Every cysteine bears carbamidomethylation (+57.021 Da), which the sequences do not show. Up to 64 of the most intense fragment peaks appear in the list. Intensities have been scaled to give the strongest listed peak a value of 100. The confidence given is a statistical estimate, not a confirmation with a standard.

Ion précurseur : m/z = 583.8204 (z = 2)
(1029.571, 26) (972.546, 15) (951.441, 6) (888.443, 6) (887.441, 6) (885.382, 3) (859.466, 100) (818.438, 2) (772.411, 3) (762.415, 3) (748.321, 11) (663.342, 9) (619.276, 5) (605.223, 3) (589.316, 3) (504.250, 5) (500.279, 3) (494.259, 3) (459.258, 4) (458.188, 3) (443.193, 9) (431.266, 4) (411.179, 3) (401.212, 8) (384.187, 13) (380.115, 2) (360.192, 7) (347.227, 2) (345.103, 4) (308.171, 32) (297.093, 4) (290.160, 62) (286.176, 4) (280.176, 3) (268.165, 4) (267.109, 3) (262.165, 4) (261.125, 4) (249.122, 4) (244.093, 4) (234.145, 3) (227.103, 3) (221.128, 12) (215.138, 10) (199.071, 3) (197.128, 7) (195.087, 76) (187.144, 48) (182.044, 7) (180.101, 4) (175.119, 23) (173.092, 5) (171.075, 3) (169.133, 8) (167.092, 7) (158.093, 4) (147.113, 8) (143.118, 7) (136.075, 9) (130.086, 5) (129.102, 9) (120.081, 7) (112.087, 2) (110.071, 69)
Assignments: 175.119 = y1, 401.212 = y3, 500.279 = y4, 663.342 = y5, 762.415 = y6, 859.466 = y7, 972.546 = y8, 1029.571 = y9, 195.087 = b2, 308.171 = b3, 158.093 = y1-NH3, 384.187 = y3-NH3, 290.160 = b3-H2O, 167.092 = a2, 280.176 = a3, 169.133 = int PV-CO, 197.128 = int PV, 227.103 = int PE, 268.165 = int GLP, 360.192 = int PVY, 459.258 = int PVYV, 110.071 = H immonium, 112.087 = R-NH3 immonium, 136.075 = Y immonium
Putative peptide: HGLPVYVPER
Assignment confidence: 99%
Next best: none
PTMs: none; Chemical formula: C54H83N15O14; Calculated monoisotopic mass: 1165.6244 Da; Share of listed intensity explained: 67%; Backbone bonds with an ion: 8 of 9; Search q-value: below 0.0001; Precursor neutral mass: 1165.626 Da; Residues the ladder does not order: P8-E9

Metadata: The protein sample was treated with trypsin for digestion. Acquired on Q Exactive with HCD.